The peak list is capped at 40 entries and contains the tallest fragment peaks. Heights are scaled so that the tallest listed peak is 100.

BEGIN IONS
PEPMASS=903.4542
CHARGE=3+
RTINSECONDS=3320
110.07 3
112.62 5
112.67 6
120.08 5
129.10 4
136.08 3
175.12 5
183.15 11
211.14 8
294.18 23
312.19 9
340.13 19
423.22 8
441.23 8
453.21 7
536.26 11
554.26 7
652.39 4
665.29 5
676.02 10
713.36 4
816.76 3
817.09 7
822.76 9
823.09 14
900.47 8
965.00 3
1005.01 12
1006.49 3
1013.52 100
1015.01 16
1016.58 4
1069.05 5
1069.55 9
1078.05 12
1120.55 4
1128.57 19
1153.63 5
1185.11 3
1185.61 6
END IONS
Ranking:
* C(pyrocam)VPLTEPESNFNALHNHLLQHVR, 0.40
Observed mass: 2707.341 Da
Matched peaks:
immonium H	110.07
immonium F	120.08
y1	175.12
internal PL-CO	183.15
internal PL	211.14
internal PLT-H2O	294.18
internal PLT	312.19
b3	340.13
internal PLTE	441.23
b4	453.21
b5-H2O	536.26
b5	554.26
y5	652.39
b6-H2O	665.29
y21+++	822.76
y21+++ isotope	823.09
y15++	900.47
y16++	965.00
y17-NH3++	1005.01
y17++	1013.52
y8	1016.58
y18-H2O++	1069.05
y18-NH3++	1069.55
y18++	1078.05
y19++	1128.57
y9	1153.63
y20++	1185.11
y20++ isotope	1185.61

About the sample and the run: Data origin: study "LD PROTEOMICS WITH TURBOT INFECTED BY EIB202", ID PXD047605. Species sampled: Scophthalmus maximus. Proteolytic enzyme: trypsin. Instrument and fragmentation method: Q Exactive HF, HCD.